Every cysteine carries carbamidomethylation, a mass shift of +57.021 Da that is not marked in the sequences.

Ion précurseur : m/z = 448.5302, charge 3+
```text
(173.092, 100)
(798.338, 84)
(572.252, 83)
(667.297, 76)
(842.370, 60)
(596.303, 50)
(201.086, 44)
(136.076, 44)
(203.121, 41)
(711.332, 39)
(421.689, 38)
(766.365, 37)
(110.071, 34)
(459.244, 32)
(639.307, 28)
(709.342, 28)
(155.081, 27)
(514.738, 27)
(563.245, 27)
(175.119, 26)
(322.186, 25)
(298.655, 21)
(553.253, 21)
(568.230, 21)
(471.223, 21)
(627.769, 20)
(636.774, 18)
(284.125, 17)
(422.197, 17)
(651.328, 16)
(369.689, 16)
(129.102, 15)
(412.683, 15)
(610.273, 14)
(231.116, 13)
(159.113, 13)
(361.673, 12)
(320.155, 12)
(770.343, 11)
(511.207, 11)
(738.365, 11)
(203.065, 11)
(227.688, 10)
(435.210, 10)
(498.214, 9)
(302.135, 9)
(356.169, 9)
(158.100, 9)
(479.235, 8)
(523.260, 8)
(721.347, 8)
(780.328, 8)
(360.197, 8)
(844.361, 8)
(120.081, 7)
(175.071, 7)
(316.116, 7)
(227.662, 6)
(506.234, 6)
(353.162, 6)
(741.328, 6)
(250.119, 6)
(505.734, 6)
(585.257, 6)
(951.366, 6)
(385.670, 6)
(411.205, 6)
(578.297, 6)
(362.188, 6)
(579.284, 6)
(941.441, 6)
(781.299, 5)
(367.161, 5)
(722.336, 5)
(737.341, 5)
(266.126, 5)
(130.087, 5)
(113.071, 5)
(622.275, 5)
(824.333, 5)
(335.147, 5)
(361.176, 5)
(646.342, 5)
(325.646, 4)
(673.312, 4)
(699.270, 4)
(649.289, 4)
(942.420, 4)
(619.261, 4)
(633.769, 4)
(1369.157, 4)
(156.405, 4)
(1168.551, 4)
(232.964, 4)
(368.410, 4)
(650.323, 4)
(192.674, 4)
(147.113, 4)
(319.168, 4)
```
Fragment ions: 175.119 -> y1, 322.186 -> y2, 459.244 -> y3, 596.303 -> y4, 298.655 -> y4++, 711.332 -> y5, 356.169 -> y5++, 842.370 -> y6, 421.689 -> y6++, 941.441 -> y7, 471.223 -> y7++, 514.738 -> y8++, 572.252 -> y9++, 636.774 -> y10++, 201.086 -> b2, 316.116 -> b3, 578.297 -> y4-H2O, 412.683 -> y6-H2O++, 505.734 -> y8-H2O++, 563.245 -> y9-H2O++, 627.769 -> y10-H2O++, 173.092 -> a2, 175.071 -> DS-CO internal, 203.065 -> DS internal, 203.121 -> VM-CO internal, 231.116 -> VM internal, 284.125 -> DSV-H2O internal, 302.135 -> DSV internal, 110.071 -> Imm-H, 120.081 -> Imm-F, 506.234 -> y8-H2O++ iso1
Interpretation: AEDSVMDHHFR - firm
Modified residues: none; Calculated monoisotopic mass: 1342.5724 Da; Error: -2.7 ppm; Matched intensity: 51%; Bond coverage: 10 of 10; From protein: SERPINE1 mRNA-binding protein 1 (SERBP1, Q8NC51); Residues: 335-345; Neutral mass: 1342.569 Da

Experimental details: Organism of origin: Homo sapiens. Biopsy ground in liquid nitrogen, TCA/acetone precipitation, urea solubilisation, reduction/alkylation, trypsin digestion; EASY-nLC 1200 nanoflow LC, Orbitrap Exploris 480, label-free. Sample details: material: colon biopsy tissue; clinical group: severe ulcerative colitis; treatment: none (no infliximab history). Proteolysis: trypsin. Instrument: Orbitrap Exploris 480, HCD.